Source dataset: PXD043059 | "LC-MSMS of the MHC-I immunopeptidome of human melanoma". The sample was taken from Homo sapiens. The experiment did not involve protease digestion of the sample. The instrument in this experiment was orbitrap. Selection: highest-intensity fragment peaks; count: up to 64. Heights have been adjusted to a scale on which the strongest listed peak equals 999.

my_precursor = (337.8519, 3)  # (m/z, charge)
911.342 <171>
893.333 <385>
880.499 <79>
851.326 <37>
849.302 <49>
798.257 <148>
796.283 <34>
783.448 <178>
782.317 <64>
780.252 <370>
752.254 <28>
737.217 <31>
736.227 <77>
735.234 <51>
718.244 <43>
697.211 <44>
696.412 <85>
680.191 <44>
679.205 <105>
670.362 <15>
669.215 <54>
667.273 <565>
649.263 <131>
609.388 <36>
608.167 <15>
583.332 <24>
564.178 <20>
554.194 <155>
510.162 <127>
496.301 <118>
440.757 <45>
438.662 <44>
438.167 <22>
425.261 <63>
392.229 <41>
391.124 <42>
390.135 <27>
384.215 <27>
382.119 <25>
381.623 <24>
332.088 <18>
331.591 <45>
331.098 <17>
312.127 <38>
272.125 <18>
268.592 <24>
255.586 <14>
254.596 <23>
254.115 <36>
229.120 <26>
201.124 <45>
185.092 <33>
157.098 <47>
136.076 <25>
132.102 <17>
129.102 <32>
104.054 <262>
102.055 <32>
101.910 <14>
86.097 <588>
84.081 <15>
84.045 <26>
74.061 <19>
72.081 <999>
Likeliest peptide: MPSSLAHRI
ID confidence: 99%
Also possible: none
Modified residues: none | Molecular formula: C43H74N14O12S | Bond coverage: 7 of 8 | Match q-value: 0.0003 | Measured neutral mass: 1010.534 Da | Order not shown by the fragments: H7-R8
Annotated peaks: y1 132.102 | y3 425.261 | y4 496.301 | y5 609.388 | y6 696.412 | y7 783.448 | y7^2+ 392.229 | y8 880.499 | y8^2+ 440.757 | internal PSS-H2O 254.115 | internal PSS 272.125 | imm(L/I) 86.097 | imm(M) 104.054